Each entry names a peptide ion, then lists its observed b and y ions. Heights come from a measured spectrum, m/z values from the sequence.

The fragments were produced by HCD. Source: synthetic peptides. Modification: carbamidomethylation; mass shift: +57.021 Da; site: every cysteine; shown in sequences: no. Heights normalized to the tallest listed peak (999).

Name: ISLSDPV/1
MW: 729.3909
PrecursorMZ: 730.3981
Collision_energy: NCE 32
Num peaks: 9
201.123 160 b2
215.139 999 y2
314.207 70 b3
330.166 220 y3
401.239 80 b4
417.198 50 y4
516.266 519 b5
530.282 50 y5
613.319 50 b6

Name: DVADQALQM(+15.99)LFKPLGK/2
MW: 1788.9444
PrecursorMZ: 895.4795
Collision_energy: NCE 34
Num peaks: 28
147.113 80 y1
204.134 310 y2
215.103 400 b2
286.140 160 b3
317.218 110 y3
401.167 110 b4
414.271 999 y4
529.225 80 b5
542.366 310 y5
595.852 20 y10²⁺
600.262 260 b6
631.370 50 y11²⁺
689.434 170 y6
695.400 20 y12²⁺
713.346 70 b7
752.913 40 y13²⁺
788.432 60 y14²⁺
802.519 100 y7
841.405 40 b8
949.554 120 y8
988.440 70 b9
1077.613 110 y9
1101.525 30 b10
1190.697 150 y10
1261.734 110 y11
1389.792 20 y12
1504.819 30 y13
1575.856 20 y14

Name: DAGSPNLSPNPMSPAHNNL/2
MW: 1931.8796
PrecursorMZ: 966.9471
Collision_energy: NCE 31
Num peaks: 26
187.071 180 b2
244.093 240 b3
331.125 200 b4
360.188 30 y3
428.178 20 b5
497.247 290 y4
542.221 90 b6
568.284 60 y5
596.282 70 y11²⁺
639.798 10 y12²⁺
655.305 210 b7
665.337 909 y6
696.340 30 y13²⁺
742.337 220 b8
752.369 420 y7
753.362 80 y14²⁺
801.888 549 y15²⁺
845.404 30 y16²⁺
883.409 60 y8
953.432 30 b10
980.462 769 y9
1094.505 100 y10
1191.557 999 y11
1278.590 400 y12
1391.674 50 y13
1602.769 30 y15

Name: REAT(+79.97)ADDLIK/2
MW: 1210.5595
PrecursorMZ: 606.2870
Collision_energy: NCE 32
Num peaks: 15
147.113 999 y1
260.197 450 y2
286.151 70 b2
357.188 80 b3
373.281 260 y3
420.150 50 b7²⁺
488.308 240 y4
538.202 30 b4
609.239 30 b5
674.372 170 y6
724.266 150 b6
839.293 859 b7
855.386 390 y7
952.377 689 b8
1065.461 200 b9

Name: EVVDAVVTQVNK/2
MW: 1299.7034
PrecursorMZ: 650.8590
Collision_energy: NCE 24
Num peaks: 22
147.113 50 y1
229.118 519 b2
261.156 160 y2
328.187 120 b3
360.224 90 y3
429.756 10 y8²⁺
443.214 80 b4
487.269 20 y9²⁺
488.283 140 y4
514.251 280 b5
536.803 90 y10²⁺
589.330 509 y5
613.319 210 b6
688.399 999 y6
712.388 80 b7
787.467 589 y7
813.435 40 b8
858.504 330 y8
941.494 30 b9
973.531 789 y9
1040.562 40 b10
1072.600 689 y10